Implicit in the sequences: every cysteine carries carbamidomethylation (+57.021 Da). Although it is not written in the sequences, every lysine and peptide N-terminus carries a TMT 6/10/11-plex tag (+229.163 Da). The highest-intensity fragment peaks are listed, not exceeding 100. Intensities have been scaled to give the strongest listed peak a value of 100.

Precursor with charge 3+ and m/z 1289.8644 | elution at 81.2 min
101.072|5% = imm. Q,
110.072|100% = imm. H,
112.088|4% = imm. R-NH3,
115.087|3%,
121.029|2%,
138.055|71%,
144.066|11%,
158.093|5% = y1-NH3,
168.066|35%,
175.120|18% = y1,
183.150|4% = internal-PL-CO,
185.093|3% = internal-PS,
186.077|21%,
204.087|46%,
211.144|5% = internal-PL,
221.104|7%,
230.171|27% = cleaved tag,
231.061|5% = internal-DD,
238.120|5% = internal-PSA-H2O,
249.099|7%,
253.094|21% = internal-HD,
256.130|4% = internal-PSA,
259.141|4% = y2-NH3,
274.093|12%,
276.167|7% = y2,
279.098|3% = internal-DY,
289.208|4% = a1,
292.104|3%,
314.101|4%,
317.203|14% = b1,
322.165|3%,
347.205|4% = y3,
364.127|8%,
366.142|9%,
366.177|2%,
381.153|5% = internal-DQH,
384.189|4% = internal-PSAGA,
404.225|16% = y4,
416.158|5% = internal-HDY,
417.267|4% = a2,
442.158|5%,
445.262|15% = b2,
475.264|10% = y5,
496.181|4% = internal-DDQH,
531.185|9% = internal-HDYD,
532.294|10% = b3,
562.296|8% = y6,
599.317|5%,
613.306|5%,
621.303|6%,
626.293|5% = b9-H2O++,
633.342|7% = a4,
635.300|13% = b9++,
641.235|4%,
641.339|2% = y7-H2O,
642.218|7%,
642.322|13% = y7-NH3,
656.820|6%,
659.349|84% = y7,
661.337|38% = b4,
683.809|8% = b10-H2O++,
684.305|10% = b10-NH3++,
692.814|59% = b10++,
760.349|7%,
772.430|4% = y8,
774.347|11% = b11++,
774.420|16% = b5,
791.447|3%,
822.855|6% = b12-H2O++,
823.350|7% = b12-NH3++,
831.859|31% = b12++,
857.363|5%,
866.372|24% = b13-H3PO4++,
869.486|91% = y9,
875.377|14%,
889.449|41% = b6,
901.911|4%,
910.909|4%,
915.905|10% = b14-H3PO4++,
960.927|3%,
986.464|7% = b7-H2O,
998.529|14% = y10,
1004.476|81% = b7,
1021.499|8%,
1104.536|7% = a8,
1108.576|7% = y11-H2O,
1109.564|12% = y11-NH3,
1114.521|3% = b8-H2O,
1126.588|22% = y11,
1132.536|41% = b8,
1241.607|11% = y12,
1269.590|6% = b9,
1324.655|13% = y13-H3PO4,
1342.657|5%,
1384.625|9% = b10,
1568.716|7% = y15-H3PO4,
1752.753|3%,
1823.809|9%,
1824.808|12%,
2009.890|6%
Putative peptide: SQSELDDQHDYDS[+79.9663]VASDEDT[+79.9663]DQEPLPSAGATR
Certainty: 65%
Next best: SQSELDDQHDYDS[+79.9663]VAS[+79.9663]DEDTDQEPLPSAGATR, 20%; SQSELDDQHDYDSVAS[+79.9663]DEDT[+79.9663]DQEPLPSAGATR, 10%
Protein: ARF GTPase-activating protein GIT1 (Git1, Q68FF6) | Neutral mass: 3866.571 Da

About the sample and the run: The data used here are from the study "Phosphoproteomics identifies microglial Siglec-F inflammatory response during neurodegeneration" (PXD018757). The sample under study is from Mus musculus. Sample details: method: TMT labelled, phosphopeptide enrichment, LC-MS/MS. Digestion enzyme: trypsin. Frag. method: HCD.